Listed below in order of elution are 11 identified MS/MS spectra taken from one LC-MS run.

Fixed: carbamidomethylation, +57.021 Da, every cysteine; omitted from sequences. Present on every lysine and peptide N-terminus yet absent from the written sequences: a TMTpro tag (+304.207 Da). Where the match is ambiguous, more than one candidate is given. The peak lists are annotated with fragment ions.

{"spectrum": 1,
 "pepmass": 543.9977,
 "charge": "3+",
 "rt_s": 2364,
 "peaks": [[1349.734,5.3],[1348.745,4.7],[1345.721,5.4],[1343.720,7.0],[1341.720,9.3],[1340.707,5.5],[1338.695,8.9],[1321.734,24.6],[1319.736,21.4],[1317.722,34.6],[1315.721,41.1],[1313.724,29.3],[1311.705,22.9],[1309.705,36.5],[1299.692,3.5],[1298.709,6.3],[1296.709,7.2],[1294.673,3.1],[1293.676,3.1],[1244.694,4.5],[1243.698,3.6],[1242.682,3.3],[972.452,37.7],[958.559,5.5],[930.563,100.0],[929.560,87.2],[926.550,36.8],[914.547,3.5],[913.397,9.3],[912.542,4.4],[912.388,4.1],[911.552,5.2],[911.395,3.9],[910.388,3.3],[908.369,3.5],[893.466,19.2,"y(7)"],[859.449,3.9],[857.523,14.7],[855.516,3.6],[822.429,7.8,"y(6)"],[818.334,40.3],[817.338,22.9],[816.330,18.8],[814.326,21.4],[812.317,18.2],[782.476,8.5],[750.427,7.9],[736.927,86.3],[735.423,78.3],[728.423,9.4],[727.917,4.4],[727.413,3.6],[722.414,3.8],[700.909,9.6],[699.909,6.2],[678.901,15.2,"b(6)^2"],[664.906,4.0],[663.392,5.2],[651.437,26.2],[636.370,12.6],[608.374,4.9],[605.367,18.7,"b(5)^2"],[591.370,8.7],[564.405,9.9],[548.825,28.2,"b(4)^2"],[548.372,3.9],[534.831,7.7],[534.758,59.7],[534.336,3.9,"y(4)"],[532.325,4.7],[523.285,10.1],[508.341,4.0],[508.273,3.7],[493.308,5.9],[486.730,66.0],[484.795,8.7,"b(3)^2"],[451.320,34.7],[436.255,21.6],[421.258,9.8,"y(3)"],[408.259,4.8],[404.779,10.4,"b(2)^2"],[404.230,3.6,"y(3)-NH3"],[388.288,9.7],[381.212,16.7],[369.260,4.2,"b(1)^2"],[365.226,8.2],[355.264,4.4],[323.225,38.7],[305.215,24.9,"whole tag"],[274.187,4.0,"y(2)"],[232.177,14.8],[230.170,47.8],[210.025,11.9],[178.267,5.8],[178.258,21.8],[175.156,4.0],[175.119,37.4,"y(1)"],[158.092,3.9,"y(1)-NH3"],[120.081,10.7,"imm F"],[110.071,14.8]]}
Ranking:
#1 KACQIFVR [90%]

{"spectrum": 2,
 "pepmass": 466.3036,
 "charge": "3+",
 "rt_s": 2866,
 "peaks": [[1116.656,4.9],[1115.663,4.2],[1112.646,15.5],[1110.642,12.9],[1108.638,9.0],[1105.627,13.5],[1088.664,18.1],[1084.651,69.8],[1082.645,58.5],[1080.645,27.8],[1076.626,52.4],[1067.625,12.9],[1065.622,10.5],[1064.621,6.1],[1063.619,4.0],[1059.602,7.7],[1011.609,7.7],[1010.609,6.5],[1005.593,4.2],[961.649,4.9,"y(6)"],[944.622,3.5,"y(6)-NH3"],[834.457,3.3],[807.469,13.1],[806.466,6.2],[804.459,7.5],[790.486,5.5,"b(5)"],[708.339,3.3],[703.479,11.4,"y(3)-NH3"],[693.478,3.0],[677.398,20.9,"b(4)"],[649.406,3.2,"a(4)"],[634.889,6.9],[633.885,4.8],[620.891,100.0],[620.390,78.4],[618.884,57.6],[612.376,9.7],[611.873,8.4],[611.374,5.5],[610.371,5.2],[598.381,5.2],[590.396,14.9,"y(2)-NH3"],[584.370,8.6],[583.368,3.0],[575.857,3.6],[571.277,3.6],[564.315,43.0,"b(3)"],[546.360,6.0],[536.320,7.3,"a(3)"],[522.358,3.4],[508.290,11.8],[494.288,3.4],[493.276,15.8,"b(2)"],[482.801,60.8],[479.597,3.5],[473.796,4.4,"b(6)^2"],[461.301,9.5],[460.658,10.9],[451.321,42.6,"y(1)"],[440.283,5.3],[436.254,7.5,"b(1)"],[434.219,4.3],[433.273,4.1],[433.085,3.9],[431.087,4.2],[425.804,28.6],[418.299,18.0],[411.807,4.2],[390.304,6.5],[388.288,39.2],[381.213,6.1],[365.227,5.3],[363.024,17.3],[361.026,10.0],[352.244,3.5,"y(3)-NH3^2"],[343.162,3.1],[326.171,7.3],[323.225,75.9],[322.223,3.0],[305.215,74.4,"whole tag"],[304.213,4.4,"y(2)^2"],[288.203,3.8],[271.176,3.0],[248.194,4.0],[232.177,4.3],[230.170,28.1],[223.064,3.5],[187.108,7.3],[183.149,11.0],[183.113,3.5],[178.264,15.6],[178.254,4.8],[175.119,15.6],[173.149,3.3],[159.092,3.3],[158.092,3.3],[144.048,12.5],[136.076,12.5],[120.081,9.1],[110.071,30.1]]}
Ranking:
#1 MGAILRK [90%]

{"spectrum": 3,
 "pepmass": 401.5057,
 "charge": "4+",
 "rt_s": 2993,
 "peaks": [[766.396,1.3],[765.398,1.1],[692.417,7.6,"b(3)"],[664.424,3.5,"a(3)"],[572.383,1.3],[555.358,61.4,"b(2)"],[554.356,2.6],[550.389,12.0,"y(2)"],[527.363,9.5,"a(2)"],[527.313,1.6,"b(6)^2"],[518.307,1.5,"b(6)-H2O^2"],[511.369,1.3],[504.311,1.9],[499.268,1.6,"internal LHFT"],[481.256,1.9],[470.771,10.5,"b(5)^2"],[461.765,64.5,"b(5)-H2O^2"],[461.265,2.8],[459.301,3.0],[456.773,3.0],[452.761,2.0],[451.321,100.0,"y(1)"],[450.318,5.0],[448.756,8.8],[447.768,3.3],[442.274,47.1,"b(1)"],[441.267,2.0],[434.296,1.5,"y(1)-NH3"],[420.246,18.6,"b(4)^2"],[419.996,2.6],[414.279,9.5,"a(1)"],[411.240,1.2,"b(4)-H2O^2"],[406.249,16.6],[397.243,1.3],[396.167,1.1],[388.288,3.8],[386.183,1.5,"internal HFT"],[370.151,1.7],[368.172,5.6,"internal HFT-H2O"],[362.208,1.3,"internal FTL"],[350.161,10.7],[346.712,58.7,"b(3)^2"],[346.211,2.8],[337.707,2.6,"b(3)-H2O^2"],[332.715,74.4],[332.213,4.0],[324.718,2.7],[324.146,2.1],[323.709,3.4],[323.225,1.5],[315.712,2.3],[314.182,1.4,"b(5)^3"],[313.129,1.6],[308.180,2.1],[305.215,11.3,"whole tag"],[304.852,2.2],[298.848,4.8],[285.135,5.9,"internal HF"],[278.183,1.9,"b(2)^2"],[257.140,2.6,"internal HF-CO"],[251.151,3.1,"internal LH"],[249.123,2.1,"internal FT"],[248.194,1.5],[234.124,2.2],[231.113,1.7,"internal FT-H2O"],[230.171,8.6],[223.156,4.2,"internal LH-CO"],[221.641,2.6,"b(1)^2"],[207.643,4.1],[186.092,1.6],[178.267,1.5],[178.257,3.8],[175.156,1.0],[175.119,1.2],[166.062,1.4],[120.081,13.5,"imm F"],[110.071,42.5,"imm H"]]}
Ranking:
#1 HLHFTLVK [99%]

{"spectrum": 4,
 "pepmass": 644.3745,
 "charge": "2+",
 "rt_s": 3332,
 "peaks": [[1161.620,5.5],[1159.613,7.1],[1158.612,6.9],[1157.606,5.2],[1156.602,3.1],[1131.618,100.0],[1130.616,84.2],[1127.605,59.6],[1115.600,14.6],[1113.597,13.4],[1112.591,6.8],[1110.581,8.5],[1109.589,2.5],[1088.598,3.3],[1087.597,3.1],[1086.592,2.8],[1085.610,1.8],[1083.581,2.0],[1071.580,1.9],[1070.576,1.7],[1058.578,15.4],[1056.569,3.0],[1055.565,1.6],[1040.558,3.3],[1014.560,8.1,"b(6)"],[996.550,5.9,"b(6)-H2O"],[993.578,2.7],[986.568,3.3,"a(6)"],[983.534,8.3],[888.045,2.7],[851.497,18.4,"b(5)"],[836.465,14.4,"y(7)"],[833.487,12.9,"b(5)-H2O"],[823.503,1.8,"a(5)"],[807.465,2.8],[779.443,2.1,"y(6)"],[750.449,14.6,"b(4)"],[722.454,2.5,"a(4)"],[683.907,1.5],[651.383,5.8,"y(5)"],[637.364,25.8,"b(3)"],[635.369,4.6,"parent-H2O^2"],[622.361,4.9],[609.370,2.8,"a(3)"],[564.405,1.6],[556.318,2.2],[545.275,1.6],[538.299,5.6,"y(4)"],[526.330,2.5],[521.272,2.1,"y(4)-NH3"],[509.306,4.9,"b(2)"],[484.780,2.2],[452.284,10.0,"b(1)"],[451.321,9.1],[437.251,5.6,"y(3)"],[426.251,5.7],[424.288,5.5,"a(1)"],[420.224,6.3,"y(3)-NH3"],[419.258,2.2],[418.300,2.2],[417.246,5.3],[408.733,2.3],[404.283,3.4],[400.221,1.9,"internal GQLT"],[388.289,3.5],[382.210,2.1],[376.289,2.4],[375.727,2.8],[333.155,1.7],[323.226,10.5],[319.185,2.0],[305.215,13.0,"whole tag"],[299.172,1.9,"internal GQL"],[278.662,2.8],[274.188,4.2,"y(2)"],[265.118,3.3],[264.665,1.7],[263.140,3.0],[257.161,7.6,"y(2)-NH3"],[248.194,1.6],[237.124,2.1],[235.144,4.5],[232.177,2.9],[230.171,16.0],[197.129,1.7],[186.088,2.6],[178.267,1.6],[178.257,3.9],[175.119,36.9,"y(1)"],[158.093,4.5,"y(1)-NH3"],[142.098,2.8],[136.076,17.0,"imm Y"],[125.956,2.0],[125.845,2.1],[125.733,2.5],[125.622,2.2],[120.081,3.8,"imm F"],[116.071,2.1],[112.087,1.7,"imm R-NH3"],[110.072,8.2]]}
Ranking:
#1 FGQLTYVR [99%]

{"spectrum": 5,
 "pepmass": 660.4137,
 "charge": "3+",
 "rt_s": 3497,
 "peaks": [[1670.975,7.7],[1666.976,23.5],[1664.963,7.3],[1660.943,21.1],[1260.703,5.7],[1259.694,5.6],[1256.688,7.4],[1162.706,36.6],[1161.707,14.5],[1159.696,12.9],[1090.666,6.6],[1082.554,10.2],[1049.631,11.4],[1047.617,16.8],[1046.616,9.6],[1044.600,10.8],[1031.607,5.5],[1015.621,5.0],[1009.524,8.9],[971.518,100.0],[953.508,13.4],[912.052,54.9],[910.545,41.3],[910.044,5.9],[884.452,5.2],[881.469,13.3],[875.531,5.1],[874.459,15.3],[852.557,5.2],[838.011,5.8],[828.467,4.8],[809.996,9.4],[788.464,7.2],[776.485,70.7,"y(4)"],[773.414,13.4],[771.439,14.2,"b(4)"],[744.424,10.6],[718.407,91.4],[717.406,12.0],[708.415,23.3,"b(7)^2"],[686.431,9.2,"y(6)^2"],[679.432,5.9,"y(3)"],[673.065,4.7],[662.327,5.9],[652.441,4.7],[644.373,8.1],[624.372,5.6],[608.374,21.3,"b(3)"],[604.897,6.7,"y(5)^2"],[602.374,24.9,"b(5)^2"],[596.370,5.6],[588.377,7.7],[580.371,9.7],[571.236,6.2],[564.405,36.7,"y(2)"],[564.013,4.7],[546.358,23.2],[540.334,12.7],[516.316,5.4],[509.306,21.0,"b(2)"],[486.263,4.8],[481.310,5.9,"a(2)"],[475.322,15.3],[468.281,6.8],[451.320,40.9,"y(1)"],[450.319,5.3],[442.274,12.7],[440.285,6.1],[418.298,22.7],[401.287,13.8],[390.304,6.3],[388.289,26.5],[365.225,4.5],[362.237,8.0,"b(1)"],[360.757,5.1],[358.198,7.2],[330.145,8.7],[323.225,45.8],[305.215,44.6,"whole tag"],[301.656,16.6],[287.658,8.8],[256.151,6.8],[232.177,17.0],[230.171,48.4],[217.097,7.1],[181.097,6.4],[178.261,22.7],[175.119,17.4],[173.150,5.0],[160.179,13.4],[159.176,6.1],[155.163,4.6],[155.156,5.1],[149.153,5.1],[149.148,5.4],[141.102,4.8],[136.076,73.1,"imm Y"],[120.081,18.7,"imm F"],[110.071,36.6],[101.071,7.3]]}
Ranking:
#1 GFVYKPDLK [99%]

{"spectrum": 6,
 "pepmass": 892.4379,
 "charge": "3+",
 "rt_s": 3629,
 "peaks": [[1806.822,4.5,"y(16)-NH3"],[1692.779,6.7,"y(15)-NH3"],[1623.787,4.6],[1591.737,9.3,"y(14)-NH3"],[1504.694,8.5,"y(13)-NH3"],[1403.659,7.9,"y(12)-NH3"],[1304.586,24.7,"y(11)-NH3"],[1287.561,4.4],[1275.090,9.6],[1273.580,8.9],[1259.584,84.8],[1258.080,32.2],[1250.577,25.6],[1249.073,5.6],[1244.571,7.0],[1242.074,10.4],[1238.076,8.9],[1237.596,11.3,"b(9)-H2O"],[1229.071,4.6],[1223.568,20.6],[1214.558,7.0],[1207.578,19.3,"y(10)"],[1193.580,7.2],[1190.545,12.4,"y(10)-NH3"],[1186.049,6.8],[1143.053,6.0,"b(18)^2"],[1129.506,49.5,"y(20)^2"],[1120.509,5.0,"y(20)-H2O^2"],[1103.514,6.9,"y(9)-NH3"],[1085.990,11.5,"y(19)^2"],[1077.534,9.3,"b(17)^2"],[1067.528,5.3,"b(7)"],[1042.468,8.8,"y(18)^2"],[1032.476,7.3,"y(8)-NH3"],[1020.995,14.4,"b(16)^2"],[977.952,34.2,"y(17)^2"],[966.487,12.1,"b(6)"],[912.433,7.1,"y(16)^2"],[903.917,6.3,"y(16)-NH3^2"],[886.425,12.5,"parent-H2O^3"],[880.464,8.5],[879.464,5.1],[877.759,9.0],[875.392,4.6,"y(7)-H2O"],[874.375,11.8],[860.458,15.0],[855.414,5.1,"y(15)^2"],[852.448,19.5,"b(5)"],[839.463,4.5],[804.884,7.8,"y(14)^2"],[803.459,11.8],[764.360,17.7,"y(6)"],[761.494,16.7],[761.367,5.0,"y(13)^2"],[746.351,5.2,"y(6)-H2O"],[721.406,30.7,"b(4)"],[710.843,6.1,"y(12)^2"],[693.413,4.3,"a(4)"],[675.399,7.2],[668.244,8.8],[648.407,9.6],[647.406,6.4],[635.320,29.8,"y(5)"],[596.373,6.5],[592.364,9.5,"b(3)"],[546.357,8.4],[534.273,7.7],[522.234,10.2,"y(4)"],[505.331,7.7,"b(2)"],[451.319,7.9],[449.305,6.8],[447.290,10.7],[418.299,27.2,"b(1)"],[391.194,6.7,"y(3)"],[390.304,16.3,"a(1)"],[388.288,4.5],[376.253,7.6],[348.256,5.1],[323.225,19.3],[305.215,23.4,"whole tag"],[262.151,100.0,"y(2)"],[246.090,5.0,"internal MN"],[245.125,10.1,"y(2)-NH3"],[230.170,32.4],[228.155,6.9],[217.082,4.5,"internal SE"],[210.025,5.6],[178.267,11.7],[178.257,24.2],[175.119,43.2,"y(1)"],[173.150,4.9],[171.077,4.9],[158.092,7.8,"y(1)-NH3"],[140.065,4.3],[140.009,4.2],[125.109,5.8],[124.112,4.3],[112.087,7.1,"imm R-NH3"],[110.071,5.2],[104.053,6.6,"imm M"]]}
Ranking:
#1 LSSEMNTSTVNSAREELMESR [99%]

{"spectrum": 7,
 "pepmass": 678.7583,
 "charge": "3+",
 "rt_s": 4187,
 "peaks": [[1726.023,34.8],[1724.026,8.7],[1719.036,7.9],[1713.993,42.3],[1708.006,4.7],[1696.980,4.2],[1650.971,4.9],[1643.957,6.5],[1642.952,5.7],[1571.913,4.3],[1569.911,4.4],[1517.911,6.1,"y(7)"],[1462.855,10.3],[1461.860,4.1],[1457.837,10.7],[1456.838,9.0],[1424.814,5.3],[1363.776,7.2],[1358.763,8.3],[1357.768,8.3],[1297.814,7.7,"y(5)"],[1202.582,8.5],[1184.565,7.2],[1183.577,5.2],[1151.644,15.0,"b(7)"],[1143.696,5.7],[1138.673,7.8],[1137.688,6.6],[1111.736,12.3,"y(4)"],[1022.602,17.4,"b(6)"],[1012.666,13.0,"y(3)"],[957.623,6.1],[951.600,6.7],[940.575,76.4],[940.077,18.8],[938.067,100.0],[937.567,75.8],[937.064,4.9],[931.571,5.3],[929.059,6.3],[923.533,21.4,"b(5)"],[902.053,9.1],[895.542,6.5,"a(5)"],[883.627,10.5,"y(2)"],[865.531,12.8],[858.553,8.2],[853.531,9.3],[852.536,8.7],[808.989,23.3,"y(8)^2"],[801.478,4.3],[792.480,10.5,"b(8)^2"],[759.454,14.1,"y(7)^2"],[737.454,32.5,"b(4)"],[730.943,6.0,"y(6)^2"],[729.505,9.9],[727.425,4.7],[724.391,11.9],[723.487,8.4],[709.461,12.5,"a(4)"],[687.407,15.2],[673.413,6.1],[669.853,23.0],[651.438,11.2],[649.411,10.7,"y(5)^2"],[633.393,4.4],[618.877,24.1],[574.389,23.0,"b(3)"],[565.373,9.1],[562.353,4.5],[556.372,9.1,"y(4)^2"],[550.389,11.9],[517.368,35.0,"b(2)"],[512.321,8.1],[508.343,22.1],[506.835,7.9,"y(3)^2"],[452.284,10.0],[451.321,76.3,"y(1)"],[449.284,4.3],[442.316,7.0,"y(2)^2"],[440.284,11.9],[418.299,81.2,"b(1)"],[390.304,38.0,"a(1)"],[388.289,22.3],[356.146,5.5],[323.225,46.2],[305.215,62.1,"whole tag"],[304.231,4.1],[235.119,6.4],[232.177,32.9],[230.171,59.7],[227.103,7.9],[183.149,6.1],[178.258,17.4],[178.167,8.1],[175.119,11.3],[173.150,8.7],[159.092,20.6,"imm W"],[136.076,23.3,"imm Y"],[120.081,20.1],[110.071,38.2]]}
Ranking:
#1 IVGYWVEKK [99%]

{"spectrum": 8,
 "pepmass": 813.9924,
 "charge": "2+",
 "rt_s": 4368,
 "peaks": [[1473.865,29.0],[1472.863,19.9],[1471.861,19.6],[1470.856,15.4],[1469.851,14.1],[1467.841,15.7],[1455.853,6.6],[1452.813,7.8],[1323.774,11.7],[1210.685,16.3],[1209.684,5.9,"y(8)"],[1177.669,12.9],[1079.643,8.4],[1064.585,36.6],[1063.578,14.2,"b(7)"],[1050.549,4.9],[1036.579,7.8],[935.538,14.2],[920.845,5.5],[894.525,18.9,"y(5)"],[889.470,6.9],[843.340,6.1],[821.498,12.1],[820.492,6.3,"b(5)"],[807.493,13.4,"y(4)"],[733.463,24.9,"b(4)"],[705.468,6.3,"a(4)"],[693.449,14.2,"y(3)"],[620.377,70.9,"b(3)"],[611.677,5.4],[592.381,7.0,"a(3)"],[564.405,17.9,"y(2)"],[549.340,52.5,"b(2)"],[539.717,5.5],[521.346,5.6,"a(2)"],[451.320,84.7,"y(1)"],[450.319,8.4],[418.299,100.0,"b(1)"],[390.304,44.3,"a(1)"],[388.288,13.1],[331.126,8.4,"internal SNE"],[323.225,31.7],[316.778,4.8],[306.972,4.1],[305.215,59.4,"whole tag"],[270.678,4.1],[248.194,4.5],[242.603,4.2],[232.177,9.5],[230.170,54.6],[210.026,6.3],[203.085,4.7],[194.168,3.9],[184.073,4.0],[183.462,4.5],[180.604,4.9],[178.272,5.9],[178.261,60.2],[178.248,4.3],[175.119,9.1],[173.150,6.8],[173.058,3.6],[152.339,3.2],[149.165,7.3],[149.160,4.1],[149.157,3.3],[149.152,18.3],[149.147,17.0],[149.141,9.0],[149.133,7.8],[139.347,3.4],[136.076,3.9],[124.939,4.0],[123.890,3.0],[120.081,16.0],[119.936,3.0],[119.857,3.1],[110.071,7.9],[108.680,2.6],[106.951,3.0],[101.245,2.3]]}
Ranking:
#1 LMALSNEIK [99%]

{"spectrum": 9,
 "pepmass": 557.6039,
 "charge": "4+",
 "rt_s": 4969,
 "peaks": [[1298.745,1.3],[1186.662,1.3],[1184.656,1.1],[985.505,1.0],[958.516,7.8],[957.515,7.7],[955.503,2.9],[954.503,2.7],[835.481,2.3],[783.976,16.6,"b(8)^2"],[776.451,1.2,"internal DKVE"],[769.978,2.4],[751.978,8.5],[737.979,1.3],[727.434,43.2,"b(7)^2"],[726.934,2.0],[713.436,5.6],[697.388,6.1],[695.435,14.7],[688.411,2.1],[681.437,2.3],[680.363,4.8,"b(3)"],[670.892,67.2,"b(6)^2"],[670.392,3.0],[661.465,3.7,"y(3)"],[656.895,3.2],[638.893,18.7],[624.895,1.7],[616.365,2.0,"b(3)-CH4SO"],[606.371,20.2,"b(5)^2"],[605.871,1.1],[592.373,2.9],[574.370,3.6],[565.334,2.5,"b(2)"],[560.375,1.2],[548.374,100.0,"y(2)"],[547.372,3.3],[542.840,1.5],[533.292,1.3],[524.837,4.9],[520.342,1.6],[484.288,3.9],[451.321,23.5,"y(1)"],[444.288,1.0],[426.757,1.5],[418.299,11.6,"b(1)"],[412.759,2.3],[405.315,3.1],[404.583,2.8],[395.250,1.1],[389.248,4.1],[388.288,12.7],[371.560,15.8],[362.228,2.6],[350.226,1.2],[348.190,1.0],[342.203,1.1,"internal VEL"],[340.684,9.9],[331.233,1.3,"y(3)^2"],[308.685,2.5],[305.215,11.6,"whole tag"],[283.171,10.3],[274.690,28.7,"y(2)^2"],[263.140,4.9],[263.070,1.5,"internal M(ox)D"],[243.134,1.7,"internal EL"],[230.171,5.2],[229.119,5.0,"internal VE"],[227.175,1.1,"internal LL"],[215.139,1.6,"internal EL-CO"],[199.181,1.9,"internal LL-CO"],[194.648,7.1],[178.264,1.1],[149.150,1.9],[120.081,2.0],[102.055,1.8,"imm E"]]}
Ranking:
#1 LM(ox)DKVELLLPK [99%]

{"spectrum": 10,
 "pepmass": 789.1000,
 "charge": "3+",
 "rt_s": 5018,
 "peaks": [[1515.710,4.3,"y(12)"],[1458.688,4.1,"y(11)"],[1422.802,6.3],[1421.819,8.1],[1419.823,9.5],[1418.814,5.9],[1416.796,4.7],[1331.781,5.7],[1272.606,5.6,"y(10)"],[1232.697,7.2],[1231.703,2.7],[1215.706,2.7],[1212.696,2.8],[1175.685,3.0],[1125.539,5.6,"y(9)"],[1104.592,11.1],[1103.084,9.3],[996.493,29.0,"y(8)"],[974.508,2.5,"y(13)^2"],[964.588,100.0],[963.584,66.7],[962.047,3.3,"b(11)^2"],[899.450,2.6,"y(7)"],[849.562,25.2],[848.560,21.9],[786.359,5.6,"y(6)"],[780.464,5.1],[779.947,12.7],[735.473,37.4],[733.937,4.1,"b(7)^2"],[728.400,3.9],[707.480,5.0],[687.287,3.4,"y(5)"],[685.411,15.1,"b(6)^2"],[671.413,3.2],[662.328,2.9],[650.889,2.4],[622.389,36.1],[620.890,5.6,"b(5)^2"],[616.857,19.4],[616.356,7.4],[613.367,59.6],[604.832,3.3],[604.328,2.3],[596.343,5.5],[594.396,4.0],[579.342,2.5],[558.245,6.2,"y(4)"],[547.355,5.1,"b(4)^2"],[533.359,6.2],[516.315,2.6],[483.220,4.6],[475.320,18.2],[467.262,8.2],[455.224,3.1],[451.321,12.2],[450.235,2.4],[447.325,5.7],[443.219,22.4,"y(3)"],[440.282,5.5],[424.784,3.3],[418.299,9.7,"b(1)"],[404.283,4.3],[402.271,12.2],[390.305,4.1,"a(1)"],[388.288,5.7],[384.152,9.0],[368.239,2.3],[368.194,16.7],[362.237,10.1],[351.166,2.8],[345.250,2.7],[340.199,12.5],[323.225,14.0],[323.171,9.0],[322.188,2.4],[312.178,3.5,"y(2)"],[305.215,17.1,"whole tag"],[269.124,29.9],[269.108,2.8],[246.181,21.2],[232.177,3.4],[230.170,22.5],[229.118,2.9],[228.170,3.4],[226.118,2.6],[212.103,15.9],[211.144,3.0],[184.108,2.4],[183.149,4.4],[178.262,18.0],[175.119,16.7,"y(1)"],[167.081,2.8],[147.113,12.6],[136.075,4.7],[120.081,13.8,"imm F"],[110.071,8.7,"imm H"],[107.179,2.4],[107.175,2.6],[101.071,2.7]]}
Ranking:
#1 LKGWFEPIVEDMHR [90%]

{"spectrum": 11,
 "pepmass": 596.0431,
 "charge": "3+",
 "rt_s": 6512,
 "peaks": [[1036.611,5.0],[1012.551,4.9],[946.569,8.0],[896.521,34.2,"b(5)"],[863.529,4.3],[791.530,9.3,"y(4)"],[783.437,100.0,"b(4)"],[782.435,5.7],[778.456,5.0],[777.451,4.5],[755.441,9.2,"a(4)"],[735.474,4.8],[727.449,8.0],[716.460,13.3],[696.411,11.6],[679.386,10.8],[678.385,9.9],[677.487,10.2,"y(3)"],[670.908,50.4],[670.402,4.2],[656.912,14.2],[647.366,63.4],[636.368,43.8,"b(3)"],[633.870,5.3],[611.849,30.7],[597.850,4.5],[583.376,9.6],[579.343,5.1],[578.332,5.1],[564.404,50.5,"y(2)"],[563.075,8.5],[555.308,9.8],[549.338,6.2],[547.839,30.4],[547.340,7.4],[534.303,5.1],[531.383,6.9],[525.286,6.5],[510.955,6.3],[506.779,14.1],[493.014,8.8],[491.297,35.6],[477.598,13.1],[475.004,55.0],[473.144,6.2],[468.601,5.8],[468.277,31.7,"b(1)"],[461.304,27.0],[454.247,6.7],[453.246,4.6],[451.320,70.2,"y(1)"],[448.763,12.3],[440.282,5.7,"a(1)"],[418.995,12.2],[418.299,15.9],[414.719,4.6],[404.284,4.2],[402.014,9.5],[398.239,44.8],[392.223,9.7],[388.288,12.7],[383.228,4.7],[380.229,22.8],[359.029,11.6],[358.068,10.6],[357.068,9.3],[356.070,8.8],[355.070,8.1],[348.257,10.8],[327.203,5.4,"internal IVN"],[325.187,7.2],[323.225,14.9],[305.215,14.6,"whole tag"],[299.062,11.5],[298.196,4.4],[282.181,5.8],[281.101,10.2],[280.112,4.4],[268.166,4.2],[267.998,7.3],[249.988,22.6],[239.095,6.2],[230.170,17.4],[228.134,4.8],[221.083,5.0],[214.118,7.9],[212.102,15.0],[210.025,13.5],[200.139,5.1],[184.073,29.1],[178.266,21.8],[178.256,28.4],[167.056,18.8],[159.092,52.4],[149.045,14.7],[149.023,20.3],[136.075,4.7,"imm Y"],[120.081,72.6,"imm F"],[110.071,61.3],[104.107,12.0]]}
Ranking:
#1 YPAFIVNLIK [99%]

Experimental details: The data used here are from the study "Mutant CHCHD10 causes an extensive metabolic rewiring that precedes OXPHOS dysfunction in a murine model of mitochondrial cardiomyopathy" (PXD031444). Source organism: Mus musculus. Heart tissue was minced, homogenized and lysed in 9 M urea, 50 mM Tris pH 8 with phosphatase and protease inhibitors. LC-MS/MS was run on an Orbitrap Fusion Lumos. Recorded for this sample: material: heart. Proteins were proteolysed with trypsin. The measurements used Orbitrap Fusion Lumos as the mass spectrometer and HCD for fragmentation.